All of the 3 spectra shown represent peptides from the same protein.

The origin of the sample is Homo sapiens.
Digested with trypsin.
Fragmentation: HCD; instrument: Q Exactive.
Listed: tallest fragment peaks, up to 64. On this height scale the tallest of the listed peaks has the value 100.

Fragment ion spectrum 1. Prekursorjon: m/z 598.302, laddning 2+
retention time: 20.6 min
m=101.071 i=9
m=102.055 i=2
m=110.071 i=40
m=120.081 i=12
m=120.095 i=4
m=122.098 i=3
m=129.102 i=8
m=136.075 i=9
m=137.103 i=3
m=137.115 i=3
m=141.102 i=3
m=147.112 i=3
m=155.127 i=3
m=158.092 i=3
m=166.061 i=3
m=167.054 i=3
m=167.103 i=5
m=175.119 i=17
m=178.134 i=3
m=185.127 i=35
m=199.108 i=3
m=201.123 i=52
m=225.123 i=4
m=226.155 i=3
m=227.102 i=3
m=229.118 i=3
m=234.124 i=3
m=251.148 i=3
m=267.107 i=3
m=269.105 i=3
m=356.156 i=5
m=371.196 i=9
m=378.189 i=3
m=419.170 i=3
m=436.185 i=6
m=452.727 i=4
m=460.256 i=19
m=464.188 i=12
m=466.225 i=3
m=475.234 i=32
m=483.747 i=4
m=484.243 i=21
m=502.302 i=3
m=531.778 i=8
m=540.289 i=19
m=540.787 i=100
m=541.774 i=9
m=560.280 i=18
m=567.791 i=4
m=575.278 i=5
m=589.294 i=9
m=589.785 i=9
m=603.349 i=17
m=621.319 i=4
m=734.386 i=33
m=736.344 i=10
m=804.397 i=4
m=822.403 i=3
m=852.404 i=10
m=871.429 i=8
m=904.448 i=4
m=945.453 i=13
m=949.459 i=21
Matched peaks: 185.127 y1 +R(+10.01); 460.256 y3 +QF; 575.278 y4 +D; 371.196 y5^2+ +R(+10.01); 484.243 y7^2+ +PE; 540.787 y8^2+ +L; 229.118 b2 +DL; 621.319 b5 +PER(+10.01); 736.344 b6 +D; 852.404 y6-18; 949.459 y7-18; 475.234 y7-18^2+; 531.778 y8-18^2+; 201.123 a2; 589.294 p-18^2+; 589.785 p-17^2+; 199.108 internal PE-28; 227.102 internal PE; 101.071 Q immonium; 102.055 E immonium; 120.081 F immonium
Matches:
1) DLPER(+10.01)DQFR(+10.01): 99%

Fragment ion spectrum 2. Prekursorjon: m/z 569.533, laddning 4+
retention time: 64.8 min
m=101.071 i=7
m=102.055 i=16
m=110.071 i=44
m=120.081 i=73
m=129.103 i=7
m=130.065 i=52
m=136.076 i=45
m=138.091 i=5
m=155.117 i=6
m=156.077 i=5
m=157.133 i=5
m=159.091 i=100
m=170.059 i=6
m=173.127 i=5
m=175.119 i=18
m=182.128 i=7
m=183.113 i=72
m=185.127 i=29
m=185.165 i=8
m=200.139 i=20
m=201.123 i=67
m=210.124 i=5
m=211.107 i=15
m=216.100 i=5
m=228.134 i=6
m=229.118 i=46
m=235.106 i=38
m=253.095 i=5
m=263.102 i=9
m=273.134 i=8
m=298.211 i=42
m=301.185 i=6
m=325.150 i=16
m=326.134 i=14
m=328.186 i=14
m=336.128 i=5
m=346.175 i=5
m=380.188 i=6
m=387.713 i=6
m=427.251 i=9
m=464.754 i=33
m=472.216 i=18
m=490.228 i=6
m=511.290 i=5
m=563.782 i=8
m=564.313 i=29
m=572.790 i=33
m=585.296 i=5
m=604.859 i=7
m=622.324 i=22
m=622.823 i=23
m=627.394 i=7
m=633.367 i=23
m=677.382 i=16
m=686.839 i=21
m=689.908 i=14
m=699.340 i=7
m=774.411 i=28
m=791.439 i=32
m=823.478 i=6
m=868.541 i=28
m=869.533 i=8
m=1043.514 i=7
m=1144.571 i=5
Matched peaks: 185.127 y1 +R(+10.01); 298.211 y2 +L; 427.251 y3 +E; 564.313 y4 +H; 791.439 y6 +NL; 464.754 y7^2+ +H; 1144.571 y9 +TD; 572.790 y9^2+; 622.324 y10^2+ +V; 686.839 y11^2+ +E; 228.134 b2 +QV; 490.228 b4 +DF; 774.411 y6-17; 387.713 y6-17^2+; 563.782 y9-18^2+; 210.124 b2-18; 211.107 b2-17; 325.150 b3-18; 326.134 b3-17; 472.216 b4-18; 699.340 b6-18; 101.071 a1; 200.139 a2; 173.127 internal VT-28; 183.113 internal VT-18; 201.123 internal VT; 229.118 internal EV; 235.106 internal DF-28; 253.095 internal DH; 263.102 internal DF; 102.055 E immonium; 110.071 H immonium; 120.081 F immonium; 159.091 W immonium; 622.823 y10^2+ 13C
Matches:
1) QVDFLNWEVTDHNLHELR(+10.01): 99%

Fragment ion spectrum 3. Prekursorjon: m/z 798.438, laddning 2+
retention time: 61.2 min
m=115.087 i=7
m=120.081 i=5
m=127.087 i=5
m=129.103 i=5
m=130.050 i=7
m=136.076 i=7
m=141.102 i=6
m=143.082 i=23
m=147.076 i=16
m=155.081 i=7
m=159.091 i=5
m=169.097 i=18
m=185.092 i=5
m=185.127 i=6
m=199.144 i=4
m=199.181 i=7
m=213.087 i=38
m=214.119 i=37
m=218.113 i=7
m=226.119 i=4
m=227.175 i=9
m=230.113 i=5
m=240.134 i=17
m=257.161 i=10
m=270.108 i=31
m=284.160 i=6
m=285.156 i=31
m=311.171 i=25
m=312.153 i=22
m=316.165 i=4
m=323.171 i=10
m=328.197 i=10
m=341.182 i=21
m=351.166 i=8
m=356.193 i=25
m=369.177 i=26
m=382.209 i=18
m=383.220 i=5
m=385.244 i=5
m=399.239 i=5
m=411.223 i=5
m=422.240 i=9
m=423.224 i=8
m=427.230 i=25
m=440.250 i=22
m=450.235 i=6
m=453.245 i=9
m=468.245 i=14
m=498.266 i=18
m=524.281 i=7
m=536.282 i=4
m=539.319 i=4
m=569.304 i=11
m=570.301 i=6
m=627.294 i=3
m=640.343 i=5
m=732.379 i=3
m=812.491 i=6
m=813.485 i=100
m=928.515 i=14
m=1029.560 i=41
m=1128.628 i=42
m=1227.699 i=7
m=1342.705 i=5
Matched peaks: 185.127 y1 +R(+10.01); 385.244 y3 +VT; 813.485 y7; 928.515 y8 +D; 1029.560 y9 +T; 1128.628 y10 +V; 1227.699 y11 +V; 369.177 b4; 468.245 b5 +V; 351.166 b4-18; 450.235 b5-18; 129.103 a2; 341.182 a4; 440.250 a5; 270.108 internal GPD; 312.153 internal PDV; 316.165 internal PAF; 411.223 internal PDVV; 627.294 internal PDVVTD; 120.081 F immonium
Matches:
1) VGPDVVTDPAFLVTR(+10.01): 99%

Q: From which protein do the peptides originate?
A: U3 small nucleolar ribonucleoprotein protein IMP3 (IMP3, Q9NV31).

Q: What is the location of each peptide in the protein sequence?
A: QVDFLNWEVTDHNLHELR (15-32), DLPERDQFR (64-72), VGPDVVTDPAFLVTR (138-152).

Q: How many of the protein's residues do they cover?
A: Coverage by residue: 42 of 184 (23%).